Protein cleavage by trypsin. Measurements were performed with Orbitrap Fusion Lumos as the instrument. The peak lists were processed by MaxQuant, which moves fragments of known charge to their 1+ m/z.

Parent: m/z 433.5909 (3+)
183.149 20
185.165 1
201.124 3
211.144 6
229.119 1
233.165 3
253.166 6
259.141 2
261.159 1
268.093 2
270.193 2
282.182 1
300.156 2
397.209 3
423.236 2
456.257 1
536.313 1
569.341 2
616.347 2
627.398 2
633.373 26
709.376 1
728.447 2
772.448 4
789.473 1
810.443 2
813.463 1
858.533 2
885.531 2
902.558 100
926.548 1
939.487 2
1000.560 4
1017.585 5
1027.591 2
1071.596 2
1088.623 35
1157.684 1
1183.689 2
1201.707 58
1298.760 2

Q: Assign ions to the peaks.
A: y3 = 423.236, y5 = 633.373, y6 = 789.473, y7 = 902.558, y8 = 1017.585, y9 = 1088.623, y10 = 1201.707, b2 = 211.144, b3 = 282.182, b4 = 397.209, y2-NH3 = 259.141, y5-NH3 = 616.347, y6-NH3 = 772.448, y7-NH3 = 885.531, y8-NH3 = 1000.560, y9-NH3 = 1071.596, y10-H2O = 1183.689, a2 = 183.149, precursor = 1298.760, internal DL-CO = 201.124, internal DL = 229.119, internal LF-CO = 233.165, internal LF = 261.159, internal LR = 270.193, internal LAD = 300.156, internal ADLR = 456.257

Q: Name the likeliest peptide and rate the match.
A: PLADLRPLFTR
Est. probability: 99%

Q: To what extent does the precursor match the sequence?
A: The computed m/z is 433.5908; the error is therefore +0.2 ppm.

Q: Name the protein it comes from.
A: Nucleoporin NUP2 (NUP2, P32499), residues 112 to 122.

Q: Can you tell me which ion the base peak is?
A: m/z 902.558 represents y7, namely the last 7 residues (LRPLFTR), charge 1+.